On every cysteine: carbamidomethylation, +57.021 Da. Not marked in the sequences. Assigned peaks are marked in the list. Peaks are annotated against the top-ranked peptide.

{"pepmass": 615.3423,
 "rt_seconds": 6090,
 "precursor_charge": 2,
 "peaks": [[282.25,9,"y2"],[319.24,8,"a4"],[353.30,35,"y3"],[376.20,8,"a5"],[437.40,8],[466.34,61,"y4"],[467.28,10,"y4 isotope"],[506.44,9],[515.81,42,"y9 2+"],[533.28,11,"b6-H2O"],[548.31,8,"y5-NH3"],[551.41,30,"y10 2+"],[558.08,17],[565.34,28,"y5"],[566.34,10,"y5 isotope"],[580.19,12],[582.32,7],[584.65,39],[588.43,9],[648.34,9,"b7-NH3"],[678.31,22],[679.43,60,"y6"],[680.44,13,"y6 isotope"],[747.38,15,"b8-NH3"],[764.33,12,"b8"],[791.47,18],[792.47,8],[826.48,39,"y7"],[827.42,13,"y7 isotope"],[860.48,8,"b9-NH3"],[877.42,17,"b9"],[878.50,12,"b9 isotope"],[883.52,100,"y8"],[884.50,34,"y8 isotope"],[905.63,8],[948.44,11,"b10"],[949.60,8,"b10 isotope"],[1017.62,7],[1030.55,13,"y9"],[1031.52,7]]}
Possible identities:
  GAAFGFNVIATR[Label:13C(6)]	0.99
PTMs: a heavy SILAC label on R12
Formula: C50[13C]6H86N16O15
Monoisotopic mass: 1228.6660 Da
Intensity explained: 79%
Bond coverage: 9 of 11
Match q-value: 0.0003
Protein match: Proteasome adapter and scaffold protein ECM29 (ECPAS, Q5VYK3)
Position in protein: 1100-1111
Protein's organism: Homo sapiens
Stretches of unproven order: G1-A2, T11-R12

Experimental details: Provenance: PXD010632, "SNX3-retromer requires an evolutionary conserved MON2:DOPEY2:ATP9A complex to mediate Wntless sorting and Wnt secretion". The analysed material came from Homo sapiens. Conditions of this sample: strain: RPE-1; material: cell lysate; extract: GFP nanotrap immunoprecipitation; silac channels: GFP (light), GFP-SNX3 (medium), GFP-SNX12 (heavy). Proteolysis was carried out with trypsin. MS/MS on LTQ Orbitrap Velos, fragmentation by CID. Fragment masses are of low resolution, good to about 0.5 m/z.